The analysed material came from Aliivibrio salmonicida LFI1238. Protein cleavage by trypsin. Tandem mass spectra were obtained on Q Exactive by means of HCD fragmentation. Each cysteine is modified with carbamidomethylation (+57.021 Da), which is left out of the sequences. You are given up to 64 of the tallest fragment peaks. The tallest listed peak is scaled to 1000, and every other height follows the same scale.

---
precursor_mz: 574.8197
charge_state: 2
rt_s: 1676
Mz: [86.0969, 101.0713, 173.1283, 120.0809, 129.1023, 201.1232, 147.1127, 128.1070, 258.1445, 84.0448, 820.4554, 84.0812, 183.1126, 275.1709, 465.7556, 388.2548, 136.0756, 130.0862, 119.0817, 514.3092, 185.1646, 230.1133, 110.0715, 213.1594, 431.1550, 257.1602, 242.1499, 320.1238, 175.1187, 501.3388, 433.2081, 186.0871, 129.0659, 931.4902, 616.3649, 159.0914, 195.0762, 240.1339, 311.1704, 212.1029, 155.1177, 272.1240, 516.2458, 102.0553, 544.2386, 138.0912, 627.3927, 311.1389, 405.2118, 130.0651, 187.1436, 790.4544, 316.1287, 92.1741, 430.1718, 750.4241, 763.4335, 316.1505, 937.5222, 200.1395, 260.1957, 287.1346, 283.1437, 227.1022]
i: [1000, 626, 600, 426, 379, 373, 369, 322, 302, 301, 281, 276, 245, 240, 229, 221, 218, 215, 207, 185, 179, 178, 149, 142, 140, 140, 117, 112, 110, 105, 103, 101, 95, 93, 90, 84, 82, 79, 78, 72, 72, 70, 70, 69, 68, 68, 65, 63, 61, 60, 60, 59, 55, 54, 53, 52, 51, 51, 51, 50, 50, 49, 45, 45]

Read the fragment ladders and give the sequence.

Precursor neutral mass is 1147.625 Da (m/z 574.8197, charge state 2+).

Starting from water plus a proton (19.018), the y series reads from the C-terminus:
y1 147.1127: +128.0949 = K
y2 275.1709: +128.0582 = Q
y3 388.2548: +113.0839 = L/I
y4 501.3388: +113.0840 = L/I
y5 616.3649: +115.0261 = D
y6 763.4335: +147.0686 = F
y7 820.4554: +57.0219 = G
Spacing between the final y ion and MH+: 328.18 = a stretch of undetermined residues

What the steps support is (328.18 Da)GFDLLQK; they leave the rest open. I and L are not distinguished.

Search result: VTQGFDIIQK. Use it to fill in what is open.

VTQ weighs 328.175, for the gap of 328.18.
Its calculated mass is 1147.624 Da, and the precursor gives 1147.625.

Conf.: very high
Ions assigned: immonium L/I (86.0969), immonium Q (101.0713), a2 (173.1283), immonium F (120.0809), y1-18 (129.1023), b2 (201.1232), y1 (147.1127), y2-17 (258.1445), immonium Q-17 (84.0448), y7 (820.4554), immonium K-17 (84.0812), b2-18 (183.1126), y2 (275.1709), y8-18^2+ (465.7556), y3 (388.2548), y1-17 (130.0862), int(TQ) (230.1133), y2-18 (257.1602), int(IQ) (242.1499), int(GFD) (320.1238), y4 (501.3388), int(GFDI) (433.2081), int(QG) (186.0871), y8-17 (931.4902), y5 (616.3649), b3-18 (311.1704), int(TQ-18) (212.1029), b5-17 (516.2458), y6 (763.4335), int(TQG) (287.1346)